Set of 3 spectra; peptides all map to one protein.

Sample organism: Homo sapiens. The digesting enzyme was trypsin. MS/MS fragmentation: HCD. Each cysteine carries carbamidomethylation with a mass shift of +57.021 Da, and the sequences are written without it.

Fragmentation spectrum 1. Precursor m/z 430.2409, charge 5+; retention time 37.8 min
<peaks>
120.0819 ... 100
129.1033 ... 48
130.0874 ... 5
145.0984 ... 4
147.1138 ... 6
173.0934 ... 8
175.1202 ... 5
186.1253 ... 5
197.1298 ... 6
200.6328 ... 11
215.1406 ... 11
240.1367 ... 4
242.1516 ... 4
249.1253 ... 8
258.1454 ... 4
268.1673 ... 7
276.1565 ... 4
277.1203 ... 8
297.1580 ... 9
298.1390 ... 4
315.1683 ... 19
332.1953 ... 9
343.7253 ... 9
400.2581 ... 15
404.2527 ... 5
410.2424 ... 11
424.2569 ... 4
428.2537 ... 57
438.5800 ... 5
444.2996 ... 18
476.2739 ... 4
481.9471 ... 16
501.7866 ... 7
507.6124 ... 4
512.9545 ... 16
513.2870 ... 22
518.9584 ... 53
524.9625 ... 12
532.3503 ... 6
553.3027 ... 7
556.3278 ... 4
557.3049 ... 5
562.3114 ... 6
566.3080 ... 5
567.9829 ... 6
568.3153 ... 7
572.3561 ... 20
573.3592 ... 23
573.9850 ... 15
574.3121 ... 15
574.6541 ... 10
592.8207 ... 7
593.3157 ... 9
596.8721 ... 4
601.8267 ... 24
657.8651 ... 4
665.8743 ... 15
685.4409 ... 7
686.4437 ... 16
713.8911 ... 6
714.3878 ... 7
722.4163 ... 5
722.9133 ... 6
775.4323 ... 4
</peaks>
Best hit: KGEIFELKAELNNEKKEK [0.99]
Assigned peaks: 147.11 [y1] | 276.16 [y2] | 404.25 [y3] | 532.35 [y4] | 775.43 [y6] | 501.79 [y8²⁺] | 566.31 [y9²⁺] | 601.83 [y10²⁺] | 665.87 [y11²⁺] | 722.42 [y12²⁺] | 481.95 [y12³⁺] | 524.96 [y13³⁺] | 573.99 [y14³⁺] | 186.13 [b2] | 315.17 [b3] | 428.25 [b4] | 129.10 [y1-H2O] | 130.09 [y1-NH3] | 258.15 [y2-H2O] | 592.82 [y10-H2O²⁺] | 593.32 [y10-NH3²⁺] | 297.16 [b3-H2O] | 298.14 [b3-NH3] | 410.24 [b4-H2O] | 400.26 [a4] | 249.13 [int FE-CO] | 277.12 [int FE] | 120.08 [imm(F)] | 722.91 [y12²⁺+i]

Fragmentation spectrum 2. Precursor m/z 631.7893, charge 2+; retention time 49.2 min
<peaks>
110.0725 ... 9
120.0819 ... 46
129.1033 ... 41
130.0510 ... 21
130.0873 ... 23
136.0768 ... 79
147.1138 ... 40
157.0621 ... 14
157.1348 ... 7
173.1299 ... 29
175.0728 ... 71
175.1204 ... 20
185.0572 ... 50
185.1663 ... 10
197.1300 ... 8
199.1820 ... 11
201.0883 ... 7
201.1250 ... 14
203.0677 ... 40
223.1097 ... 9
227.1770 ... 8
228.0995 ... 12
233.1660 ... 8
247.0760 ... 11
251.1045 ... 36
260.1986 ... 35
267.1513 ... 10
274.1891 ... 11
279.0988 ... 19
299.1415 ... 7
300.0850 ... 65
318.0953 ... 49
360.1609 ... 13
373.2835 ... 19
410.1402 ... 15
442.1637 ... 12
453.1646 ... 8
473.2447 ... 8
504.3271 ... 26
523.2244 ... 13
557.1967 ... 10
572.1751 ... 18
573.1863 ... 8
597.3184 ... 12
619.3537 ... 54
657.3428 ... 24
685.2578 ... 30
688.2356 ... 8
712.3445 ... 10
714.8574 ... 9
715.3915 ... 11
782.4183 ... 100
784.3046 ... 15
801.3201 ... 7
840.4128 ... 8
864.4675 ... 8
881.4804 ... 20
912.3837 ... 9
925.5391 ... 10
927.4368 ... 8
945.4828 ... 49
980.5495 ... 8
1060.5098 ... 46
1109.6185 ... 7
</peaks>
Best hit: DSDYYN[+0.9840]MLLK [0.99]
Assigned peaks: 147.11 [y1] | 260.20 [y2] | 373.28 [y3] | 504.33 [y4] | 619.35 [y5] | 782.42 [y6] | 945.48 [y7] | 473.24 [y7²⁺] | 1060.51 [y8] | 203.07 [b2] | 318.10 [b3] | 129.10 [y1-H2O] | 130.09 [y1-NH3] | 185.06 [b2-H2O] | 300.09 [b3-H2O] | 175.07 [a2] | 199.18 [int LL-CO] | 227.18 [int LL] | 247.08 [int N[+0.9840]M] | 251.10 [int DY-CO] | 279.10 [int DY] | 360.16 [int N[+0.9840]ML] | 410.14 [int YN[+0.9840]M] | 442.16 [int DYY] | 523.22 [int YN[+0.9840]ML] | 136.08 [imm(Y)]

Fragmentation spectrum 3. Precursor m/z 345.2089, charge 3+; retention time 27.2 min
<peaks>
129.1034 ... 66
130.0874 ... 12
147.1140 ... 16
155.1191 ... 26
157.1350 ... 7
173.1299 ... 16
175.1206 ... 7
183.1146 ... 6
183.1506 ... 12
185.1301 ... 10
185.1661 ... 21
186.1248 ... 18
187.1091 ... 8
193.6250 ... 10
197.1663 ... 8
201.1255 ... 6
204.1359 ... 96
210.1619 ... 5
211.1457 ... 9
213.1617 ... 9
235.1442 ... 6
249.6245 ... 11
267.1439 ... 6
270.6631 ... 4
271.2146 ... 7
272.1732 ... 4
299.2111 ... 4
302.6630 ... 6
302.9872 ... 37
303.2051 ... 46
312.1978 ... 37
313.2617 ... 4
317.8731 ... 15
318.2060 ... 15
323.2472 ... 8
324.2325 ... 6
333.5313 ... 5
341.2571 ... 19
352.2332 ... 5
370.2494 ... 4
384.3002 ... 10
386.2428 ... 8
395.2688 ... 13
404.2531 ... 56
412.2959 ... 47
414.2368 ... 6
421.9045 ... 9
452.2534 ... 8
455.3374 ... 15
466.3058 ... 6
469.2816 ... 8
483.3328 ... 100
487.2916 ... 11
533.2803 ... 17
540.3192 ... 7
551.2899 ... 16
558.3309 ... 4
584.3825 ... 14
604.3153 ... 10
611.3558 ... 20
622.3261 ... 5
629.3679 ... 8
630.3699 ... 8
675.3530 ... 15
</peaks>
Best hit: KVIAAM[+15.9949]TVGK [0.99]
Assigned peaks: 147.11 [y1] | 204.14 [y2] | 303.21 [y3] | 404.25 [y4] | 551.29 [y5] | 622.33 [y6] | 341.26 [b3] | 412.30 [b4] | 483.33 [b5] | 630.37 [b6] | 129.10 [y1-H2O] | 130.09 [y1-NH3] | 186.12 [y2-H2O] | 187.11 [y2-NH3] | 386.24 [y4-H2O] | 193.63 [y4-H2O²⁺] | 487.29 [y5-CH4SO] | 533.28 [y5-H2O] | 267.14 [y5-H2O²⁺] | 558.33 [y6-CH4SO] | 604.32 [y6-H2O] | 302.66 [y6-H2O²⁺] | 629.37 [y7-CH4SO] | 675.35 [y7-H2O] | 210.16 [b2-H2O] | 211.15 [b2-NH3] | 323.25 [b3-H2O] | 324.23 [b3-NH3] | 395.27 [b4-NH3] | 466.31 [b5-NH3] | 313.26 [a3] | 384.30 [a4] | 455.34 [a5] | 157.14 [int IA-CO] | 173.13 [int TV-CO] | 183.11 [int TV-H2O] | 185.13 [int IA] | 185.17 [int VI-CO] | 201.13 [int TV] | 213.16 [int VI]

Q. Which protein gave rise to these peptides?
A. AP-2 complex subunit beta (AP2B1, P63010).

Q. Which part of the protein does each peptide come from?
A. KGEIFELKAELNNEKKEK (12-29), KVIAAMTVGK (36-45), DSDYYNMLLK (273-282).

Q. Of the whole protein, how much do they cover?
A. The peptides cover 38 of the 937 residues, i.e. 4%.